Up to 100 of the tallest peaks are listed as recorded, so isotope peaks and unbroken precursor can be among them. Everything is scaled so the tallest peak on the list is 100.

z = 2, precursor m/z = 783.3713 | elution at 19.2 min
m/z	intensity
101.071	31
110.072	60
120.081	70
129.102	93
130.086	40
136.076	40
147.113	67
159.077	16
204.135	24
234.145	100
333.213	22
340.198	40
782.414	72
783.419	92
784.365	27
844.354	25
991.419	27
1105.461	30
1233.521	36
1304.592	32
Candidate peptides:
- DAGNRDNTFNQVSK (confidence 0.90)
Molecular formula: C63H100N22O25
Calculated monoisotopic mass: 1564.7230 Da
Error: +3.2 ppm
Explained intensity: 59%
Bond coverage: 6 of 13
From protein: Fibrinogen alpha chain (FGA, A0A3Q2HTG2)
Protein positions: 116-129
Protein's organism: Equus caballus
Peptide ends: one end was not made by the enzyme
Order not fixed by the main ion series: D1-T8
Identified fragments: 101.071 Q immonium; 120.081 F immonium; 129.102 y1-H2O; 130.086 y1-NH3; 147.113 y1; 159.077 a2; 234.145 y2; 333.213 y3; 844.354 b8; 991.419 b9; 1105.461 b10; 1233.521 b11

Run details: Organism(s): Equus caballus. The sample: material: synovial fluid; extract: ProteoMiner depleted. Cleaved with trypsin. The experiment used Q Exactive as its mass spectrometer.